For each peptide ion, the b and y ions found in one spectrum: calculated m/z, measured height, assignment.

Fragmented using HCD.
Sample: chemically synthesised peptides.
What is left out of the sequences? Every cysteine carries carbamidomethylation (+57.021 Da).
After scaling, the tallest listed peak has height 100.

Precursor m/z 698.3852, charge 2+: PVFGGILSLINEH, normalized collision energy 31
BEGIN PEAKS
156.077 [35] <y1>
197.128 [100] <b2>
285.119 [9] <y2>
344.197 [20] <b3>
399.162 [36] <y3>
401.218 [7] <b4>
413.227 [1] <y7²⁺>
458.240 [16] <b5>
512.246 [22] <y4>
571.324 [17] <b6>
600.325 [3] <y11²⁺>
625.330 [14] <y5>
684.408 [8] <b7>
712.362 [34] <y6>
771.440 [4] <b8>
825.446 [35] <y7>
884.524 [3] <b9>
938.531 [5] <y8>
995.552 [11] <y9>
997.608 [2] <b10>
1052.573 [28] <y10>
1199.642 [56] <y11>
1240.694 [2] <b12>
1298.710 [5] <y12>
END PEAKS

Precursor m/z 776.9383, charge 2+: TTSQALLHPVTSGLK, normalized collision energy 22
BEGIN PEAKS
489.230 [14] <b5>
602.314 [29] <b6>
675.891 [71] <y13²⁺>
701.419 [86] <y7>
715.398 [29] <b7>
838.478 [100] <y8>
852.457 [57] <b8>
951.562 [57] <y9>
1064.646 [29] <y10>
1135.683 [29] <y11>
END PEAKS

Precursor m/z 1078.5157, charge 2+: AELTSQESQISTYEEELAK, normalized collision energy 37
BEGIN PEAKS
147.113 [15] <y1>
201.087 [100] <b2>
218.150 [25] <y2>
314.171 [30] <b3>
331.234 [25] <y3>
415.219 [20] <b4>
460.277 [25] <y4>
502.251 [5] <b5>
589.319 [20] <y5>
630.309 [4] <b6>
718.362 [23] <y6>
759.352 [7] <b7>
881.425 [17] <y7>
982.473 [15] <y8>
1069.505 [50] <y9>
1182.589 [17] <y10>
1310.647 [4] <y11>
1397.679 [13] <y12>
END PEAKS

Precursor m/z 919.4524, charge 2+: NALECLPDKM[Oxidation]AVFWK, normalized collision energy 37
BEGIN PEAKS
147.113 [29] <y1>
186.087 [89] <b2>
299.171 [100] <b3>
333.192 [63] <y2>
428.214 [34] <b4>
480.261 [39] <y3>
569.292 [7] <y9²⁺>
579.329 [12] <y4>
588.245 [15] <b5>
650.366 [16] <y5>
701.329 [8] <b6>
705.849 [2] <y11²⁺>
797.401 [8] <y6>
925.496 [6] <y7>
1040.523 [6] <y8>
1041.503 [5] <b9>
1137.576 [33] <y9>
1250.660 [3] <y10>
1259.576 [2] <b11>
1358.644 [2] <b12>
1410.691 [2] <y11>
END PEAKS

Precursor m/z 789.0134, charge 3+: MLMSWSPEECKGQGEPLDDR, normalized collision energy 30
BEGIN PEAKS
175.119 [14] <y1>
245.132 [52] <b2>
290.146 [33] <y2>
308.158 [4] <y5²⁺>
376.172 [6] <b3>
405.173 [6] <y3>
463.204 [6] <b4>
615.310 [31] <y5>
637.793 [6] <y11²⁺>
702.315 [8] <y12²⁺>
801.374 [15] <y7>
815.362 [100] <y14²⁺>
858.878 [80] <y15²⁺>
929.432 [5] <y8>
951.918 [28] <y16²⁺>
986.454 [23] <y9>
995.434 [51] <y17²⁺>
1060.954 [51] <y18²⁺>
1114.549 [8] <y10>
1117.496 [6] <y19²⁺>
1274.579 [6] <y11>
1629.717 [6] <y14>
END PEAKS

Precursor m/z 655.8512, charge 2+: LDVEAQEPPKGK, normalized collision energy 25
BEGIN PEAKS
147.113 [3] <y1>
204.134 [22] <y2>
229.118 [28] <b2>
328.187 [16] <b3>
332.229 [2] <y3>
427.740 [3] <y8²⁺>
429.282 [8] <y4>
457.229 [19] <b4>
492.261 [11] <y9²⁺>
526.335 [100] <y5>
528.266 [13] <b5>
541.796 [66] <y10²⁺>
599.309 [20] <y11²⁺>
655.377 [24] <y6>
783.436 [22] <y7>
785.368 [28] <b7>
854.473 [42] <y8>
882.420 [3] <b8>
983.516 [31] <y9>
1082.584 [9] <y10>
1107.568 [3] <b10>
1164.589 [2] <b11>
1197.611 [3] <y11>
END PEAKS

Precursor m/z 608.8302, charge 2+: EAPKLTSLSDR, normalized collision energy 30
BEGIN PEAKS
175.119 [8] <y1>
201.087 [3] <b2>
377.178 [3] <y3>
460.264 [8] <y8²⁺>
490.262 [3] <y4>
508.790 [100] <y9²⁺>
539.319 [4] <b5>
544.309 [12] <y10²⁺>
577.294 [12] <y5>
678.342 [33] <y6>
791.426 [37] <y7>
919.521 [9] <y8>
1016.573 [10] <y9>
1042.542 [2] <b10>
END PEAKS

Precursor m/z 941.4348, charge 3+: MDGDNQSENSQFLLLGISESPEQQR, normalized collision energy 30
BEGIN PEAKS
175.119 [18] <y1>
247.075 [5] <b2>
303.178 [11] <y2>
329.169 [7] <y5²⁺>
419.123 [5] <b4>
431.236 [11] <y3>
560.279 [5] <y4>
622.318 [6] <y11²⁺>
657.331 [71] <y5>
661.225 [15] <b6>
744.363 [66] <y6>
873.406 [50] <y7>
960.438 [100] <y8>
991.342 [9] <b9>
1073.522 [25] <y9>
1130.544 [96] <y10>
1206.433 [18] <b11>
1243.628 [28] <y11>
1353.501 [23] <b12>
1356.712 [7] <y12>
1466.585 [11] <b13>
END PEAKS

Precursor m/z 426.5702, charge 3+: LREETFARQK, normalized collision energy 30
BEGIN PEAKS
147.113 [10] <y1>
251.658 [13] <y4²⁺>
264.642 [6] <b4²⁺>
270.192 [6] <b2>
315.166 [14] <b5²⁺>
325.193 [30] <y5²⁺>
375.716 [21] <y6²⁺>
399.235 [11] <b3>
431.272 [26] <y3>
502.310 [100] <y4>
504.759 [5] <y8²⁺>
528.278 [68] <b4>
566.299 [33] <b9²⁺>
582.810 [7] <y9²⁺>
629.325 [77] <b5>
649.378 [47] <y5>
750.426 [8] <y6>
776.394 [9] <b6>
END PEAKS

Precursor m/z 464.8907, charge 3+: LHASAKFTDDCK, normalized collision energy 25
BEGIN PEAKS
147.113 [10] <y1>
251.150 [61] <b2>
304.679 [2] <b6²⁺>
307.143 [54] <y2>
322.187 [12] <b3>
378.214 [7] <b7²⁺>
393.160 [12] <y6²⁺>
422.170 [10] <y3>
457.208 [5] <y7²⁺>
480.257 [12] <b5>
486.251 [7] <b9²⁺>
492.726 [2] <y8²⁺>
536.242 [17] <y9²⁺>
537.197 [12] <y4>
543.764 [32] <b10²⁺>
571.761 [100] <y10²⁺>
608.352 [10] <b6>
638.245 [37] <y5>
640.290 [24] <y11²⁺>
785.313 [24] <y6>
END PEAKS